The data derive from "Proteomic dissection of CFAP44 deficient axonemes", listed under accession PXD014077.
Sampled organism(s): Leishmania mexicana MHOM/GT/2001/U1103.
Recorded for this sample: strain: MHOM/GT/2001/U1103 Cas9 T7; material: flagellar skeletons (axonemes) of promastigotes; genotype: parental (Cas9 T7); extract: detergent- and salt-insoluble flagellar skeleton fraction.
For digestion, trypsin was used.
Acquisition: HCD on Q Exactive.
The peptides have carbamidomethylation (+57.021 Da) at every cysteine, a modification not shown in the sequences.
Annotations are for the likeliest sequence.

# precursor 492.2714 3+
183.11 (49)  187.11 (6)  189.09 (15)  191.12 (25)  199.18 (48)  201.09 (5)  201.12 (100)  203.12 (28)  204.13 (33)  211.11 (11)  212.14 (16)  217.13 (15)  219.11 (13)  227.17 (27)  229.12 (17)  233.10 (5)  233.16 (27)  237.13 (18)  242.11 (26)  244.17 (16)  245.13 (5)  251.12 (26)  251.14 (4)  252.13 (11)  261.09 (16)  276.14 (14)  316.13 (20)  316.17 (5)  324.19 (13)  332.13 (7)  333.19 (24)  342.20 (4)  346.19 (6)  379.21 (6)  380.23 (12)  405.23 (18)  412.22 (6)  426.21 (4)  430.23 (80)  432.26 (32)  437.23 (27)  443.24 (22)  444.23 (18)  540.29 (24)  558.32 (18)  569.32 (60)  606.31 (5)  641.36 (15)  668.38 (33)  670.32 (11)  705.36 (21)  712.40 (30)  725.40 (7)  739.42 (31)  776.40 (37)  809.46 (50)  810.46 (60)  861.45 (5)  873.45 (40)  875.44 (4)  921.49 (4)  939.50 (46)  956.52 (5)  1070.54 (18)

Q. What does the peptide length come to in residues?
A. Its length is 13 residues.

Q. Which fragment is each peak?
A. y2-NH3 = 187.11, a2 = 201.12, y2 = 204.13, b2-H2O = 211.11, b2 = 229.12, internal-PAM(ox) = 316.13, internal-FPA = 316.17, b3-H2O = 324.19, b3 = 342.20, y8-CH4SO²⁺ = 405.23, y4-H2O = 412.22, y4 = 430.23, y8²⁺ = 437.23, internal-PAM(ox)K = 444.23, y5 = 558.32, y6-CH4SO = 641.36, internal-PAM(ox)KPE = 670.32, y6 = 705.36, y7-CH4SO = 712.40, y7 = 776.40, y8-CH4SO = 809.46, y8 = 873.45, y9-CH4SO = 956.52

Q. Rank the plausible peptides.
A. EVLLFPAM(ox)KPEGK - confident
Probably co-isolated: STAFMEAAVHVASR/3 at m/z 492.92, with b2 = 189.09, y3 = 333.19, y4 = 432.26, y5 = 569.32, y6 = 668.38, y7 = 739.42, y8 = 810.46, y9 = 939.50, y10 = 1070.54